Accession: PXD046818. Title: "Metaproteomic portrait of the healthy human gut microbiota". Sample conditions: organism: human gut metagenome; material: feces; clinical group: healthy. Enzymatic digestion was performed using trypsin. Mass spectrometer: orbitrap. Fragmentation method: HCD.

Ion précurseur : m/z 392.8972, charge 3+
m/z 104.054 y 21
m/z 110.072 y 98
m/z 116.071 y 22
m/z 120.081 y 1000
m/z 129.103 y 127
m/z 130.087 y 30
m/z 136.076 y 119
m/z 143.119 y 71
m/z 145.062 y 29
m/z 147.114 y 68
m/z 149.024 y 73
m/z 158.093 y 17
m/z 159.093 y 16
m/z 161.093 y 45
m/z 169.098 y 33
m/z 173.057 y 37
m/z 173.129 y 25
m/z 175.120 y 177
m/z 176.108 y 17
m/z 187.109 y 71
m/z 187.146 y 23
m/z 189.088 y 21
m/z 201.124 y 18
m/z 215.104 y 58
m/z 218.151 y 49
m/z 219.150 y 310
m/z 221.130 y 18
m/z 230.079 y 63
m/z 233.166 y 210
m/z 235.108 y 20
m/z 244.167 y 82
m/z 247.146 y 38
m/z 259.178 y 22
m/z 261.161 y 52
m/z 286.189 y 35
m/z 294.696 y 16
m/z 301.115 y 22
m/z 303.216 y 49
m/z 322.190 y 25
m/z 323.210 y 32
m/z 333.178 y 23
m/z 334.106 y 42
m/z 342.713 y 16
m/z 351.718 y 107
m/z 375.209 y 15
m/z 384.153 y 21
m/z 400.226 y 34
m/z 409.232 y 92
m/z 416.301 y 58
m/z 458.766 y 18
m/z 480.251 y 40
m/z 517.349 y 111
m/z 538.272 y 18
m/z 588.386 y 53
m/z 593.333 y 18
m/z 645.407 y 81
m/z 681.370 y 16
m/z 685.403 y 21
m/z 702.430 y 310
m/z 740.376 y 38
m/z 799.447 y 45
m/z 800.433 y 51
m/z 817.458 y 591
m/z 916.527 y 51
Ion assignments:
175.120  y1 +R
303.216  y2 +K
416.301  y3 +L
517.349  y4 +T
259.178  y4^2+
588.386  y5 +A
294.696  y5^2+
645.407  y6 +G
323.210  y6^2+
702.430  y7 +G
351.718  y7^2+
817.458  y8 +D
409.232  y8^2+
916.527  y9 +V
458.766  y9^2+
261.161  b2 +IF
158.093  y1-NH3
286.189  y2-NH3
685.403  y7-NH3
342.713  y7-H2O^2+
799.447  y8-H2O
800.433  y8-NH3
400.226  y8-H2O^2+
233.166  a2
145.062  int DG-CO
173.057  int DG
187.109  int VD-CO
215.104  int VD
219.150  int FV-CO
230.079  int DGG
247.146  int FV
301.115  int DGGA
120.081  imm(F)
Leading candidate: IFVDGGATLKR [secure, 99%]
Molecular formula: C53H89N15O15 | Bond coverage: 9 of 10 | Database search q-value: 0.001 | Specificity: one end was not made by the enzyme | Order not shown by the fragments: I1-F2